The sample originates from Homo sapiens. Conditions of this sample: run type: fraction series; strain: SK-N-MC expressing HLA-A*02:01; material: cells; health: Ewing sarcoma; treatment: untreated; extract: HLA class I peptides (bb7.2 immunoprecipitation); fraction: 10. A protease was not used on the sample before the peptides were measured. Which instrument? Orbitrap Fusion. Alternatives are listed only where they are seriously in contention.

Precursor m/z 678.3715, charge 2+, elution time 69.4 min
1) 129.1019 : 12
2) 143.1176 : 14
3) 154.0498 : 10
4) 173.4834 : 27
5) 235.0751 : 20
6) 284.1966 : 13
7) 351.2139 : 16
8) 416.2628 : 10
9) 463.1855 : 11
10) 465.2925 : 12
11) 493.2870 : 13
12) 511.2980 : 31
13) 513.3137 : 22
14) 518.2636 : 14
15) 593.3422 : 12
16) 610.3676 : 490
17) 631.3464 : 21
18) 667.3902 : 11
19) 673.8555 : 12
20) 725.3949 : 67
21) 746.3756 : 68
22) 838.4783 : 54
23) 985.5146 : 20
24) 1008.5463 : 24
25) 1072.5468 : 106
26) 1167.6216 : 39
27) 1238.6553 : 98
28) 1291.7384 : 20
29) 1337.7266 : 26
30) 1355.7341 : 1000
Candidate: GLISM[Oxidation]IDPPRAAV (0.99)
Modified residues: oxidation on M5
Molecular formula: C59H102N16O18S
Precursor error: +0.4 ppm
Matched intensity: 93%
Cleavages seen: 9 of 12
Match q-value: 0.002
Order not fixed by the main ion series: G1-I3, R10-A11
Labelled peaks: 143.1176 a2, 235.0751 internal SM[Oxidation], 284.1966 b3, 351.2139 internal PPR, 416.2628 y4, 463.1855 internal SM[Oxidation]ID, 493.2870 internal PPRAA, 513.3137 y5, 518.2636 b5, 593.3422 y6-17, 610.3676 y6, 631.3464 b6, 725.3949 y7, 746.3756 b7, 838.4783 y8, 985.5146 y9, 1008.5463 y10-64, 1072.5468 y10, 1167.6216 b11, 1238.6553 b12, 1355.7341 prec